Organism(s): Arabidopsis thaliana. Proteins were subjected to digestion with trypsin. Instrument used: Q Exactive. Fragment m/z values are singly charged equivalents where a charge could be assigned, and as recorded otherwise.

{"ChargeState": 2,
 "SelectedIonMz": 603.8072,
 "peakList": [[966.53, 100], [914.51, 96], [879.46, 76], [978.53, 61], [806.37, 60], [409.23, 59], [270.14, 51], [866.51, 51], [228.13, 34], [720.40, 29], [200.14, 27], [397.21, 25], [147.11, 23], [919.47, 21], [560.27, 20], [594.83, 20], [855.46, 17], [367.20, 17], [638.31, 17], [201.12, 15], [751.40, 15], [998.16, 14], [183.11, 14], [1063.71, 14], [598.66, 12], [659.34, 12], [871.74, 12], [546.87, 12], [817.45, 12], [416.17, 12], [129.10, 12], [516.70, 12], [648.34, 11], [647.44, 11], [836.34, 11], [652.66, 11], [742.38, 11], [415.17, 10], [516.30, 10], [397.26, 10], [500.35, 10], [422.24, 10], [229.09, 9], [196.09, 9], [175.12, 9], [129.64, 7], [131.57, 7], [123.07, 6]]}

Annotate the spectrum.
147.11 = y1, 397.21 = y3, 560.27 = y4, 659.34 = y5, 806.37 = y6, 129.10 = y1-18, 742.38 = y6-64, 855.46 = y7-64, 270.14 = b3-18

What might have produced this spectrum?
SSLLM(ox)VYYSK [98%]

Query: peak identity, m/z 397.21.
m/z 397.21 = y3; the last 3 residues (YSK), charge 1+.

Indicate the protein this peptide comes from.
Eukaryotic translation initiation factor 3 subunit A (TIF3A1, Q9LD55), residues 270 to 279; number of other genes with the same peptide: 3.